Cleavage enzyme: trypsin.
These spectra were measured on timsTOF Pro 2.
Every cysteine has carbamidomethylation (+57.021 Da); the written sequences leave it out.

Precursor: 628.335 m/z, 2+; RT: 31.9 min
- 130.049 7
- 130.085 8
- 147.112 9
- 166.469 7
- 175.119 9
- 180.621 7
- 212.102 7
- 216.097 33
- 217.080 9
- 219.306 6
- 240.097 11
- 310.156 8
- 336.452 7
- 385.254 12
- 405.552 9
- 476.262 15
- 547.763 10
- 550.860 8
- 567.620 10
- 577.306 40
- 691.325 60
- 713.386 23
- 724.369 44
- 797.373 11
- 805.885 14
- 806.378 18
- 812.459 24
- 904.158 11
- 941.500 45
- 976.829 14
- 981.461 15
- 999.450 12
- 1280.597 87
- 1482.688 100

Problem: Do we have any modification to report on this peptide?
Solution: No, none.

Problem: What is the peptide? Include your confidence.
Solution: {"TNVEVEQAPIR": "99%"}

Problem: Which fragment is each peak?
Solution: y1 at 175.119 | y3 at 385.254 | y6 at 713.386 | y7 at 812.459 | y8 at 941.500 | b2 at 216.097

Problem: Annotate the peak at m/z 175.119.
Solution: That peak, m/z 175.119, is y1: the last residue (R), charge 1+.

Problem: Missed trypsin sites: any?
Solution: Missed cleavages: none.

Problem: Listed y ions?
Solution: y1, y3, y6, y7 and y8.